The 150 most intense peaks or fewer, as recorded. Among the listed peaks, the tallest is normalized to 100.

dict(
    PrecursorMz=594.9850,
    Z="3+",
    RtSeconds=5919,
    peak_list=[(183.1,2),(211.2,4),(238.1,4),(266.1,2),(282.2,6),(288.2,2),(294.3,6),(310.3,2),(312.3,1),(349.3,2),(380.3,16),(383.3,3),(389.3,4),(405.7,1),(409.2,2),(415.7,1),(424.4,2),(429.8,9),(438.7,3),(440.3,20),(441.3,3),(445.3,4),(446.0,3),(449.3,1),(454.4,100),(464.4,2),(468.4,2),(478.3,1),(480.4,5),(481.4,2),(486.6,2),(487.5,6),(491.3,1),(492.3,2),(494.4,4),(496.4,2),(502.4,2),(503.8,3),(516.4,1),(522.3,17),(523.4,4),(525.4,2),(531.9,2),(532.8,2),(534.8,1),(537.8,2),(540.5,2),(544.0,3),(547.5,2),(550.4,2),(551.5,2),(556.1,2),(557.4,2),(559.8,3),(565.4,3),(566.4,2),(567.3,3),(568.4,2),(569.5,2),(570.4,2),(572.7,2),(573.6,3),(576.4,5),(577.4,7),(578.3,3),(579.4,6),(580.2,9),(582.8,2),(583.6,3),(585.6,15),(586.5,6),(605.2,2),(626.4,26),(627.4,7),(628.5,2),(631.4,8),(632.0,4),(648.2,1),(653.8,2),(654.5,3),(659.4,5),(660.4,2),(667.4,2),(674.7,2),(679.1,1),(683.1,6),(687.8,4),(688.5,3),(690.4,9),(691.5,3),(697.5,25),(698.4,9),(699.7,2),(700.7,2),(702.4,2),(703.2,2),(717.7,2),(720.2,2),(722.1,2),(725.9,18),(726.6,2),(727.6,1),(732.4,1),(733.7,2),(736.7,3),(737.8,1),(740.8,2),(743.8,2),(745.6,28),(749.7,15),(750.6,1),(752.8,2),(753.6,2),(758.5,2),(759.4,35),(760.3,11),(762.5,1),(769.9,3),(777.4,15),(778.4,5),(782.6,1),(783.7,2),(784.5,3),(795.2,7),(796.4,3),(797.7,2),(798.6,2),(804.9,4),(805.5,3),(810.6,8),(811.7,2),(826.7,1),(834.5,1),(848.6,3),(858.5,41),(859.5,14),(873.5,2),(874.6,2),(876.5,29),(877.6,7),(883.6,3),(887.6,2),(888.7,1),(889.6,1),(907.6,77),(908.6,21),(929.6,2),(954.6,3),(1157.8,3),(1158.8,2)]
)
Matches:
- (cam)-HVDLPASVPLAWGAHR	low
- H(cam)VDLPASVPLAWGAHR	very low
Protein match: Coenzyme A disulfide reductase (cdr, A6QFI1); Protein positions: 285-300; Organism: Staphylococcus aureus; Neutral mass: 1781.933 Da
Ion assignments, taking the likeliest candidate: 380.3 b7-H2O++, 383.3 y3, 409.2 b3, 429.8 b8-H2O++, 440.3 y4, 441.3 y4 iso1, 454.4 y8++, 522.3 b4, 523.4 b4 iso1, 579.4 b11++, 626.4 y5, 627.4 y5 iso1, 631.4 y12++, 690.4 b6, 691.5 b6 iso1, 697.5 y6, 698.4 y6 iso1, 745.6 y14++, 759.4 b7-H2O, 760.3 b7-H2O iso1, 777.4 b7, 778.4 b7 iso1, 810.6 y7, 811.7 y7 iso1, 858.5 b8-H2O, 859.5 b8-H2O iso1, 876.5 b8, 877.6 b8 iso1, 907.6 y8, 908.6 y8 iso1, 1157.8 b11, 1158.8 b11 iso1

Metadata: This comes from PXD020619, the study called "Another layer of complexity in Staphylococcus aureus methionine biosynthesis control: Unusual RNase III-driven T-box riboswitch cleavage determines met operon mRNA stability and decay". Biological source: Staphylococcus aureus subsp. aureus str. Newman. Protein cleavage by trypsin. Fragmented using CID. Expect fragment mass errors of up to 0.5 m/z.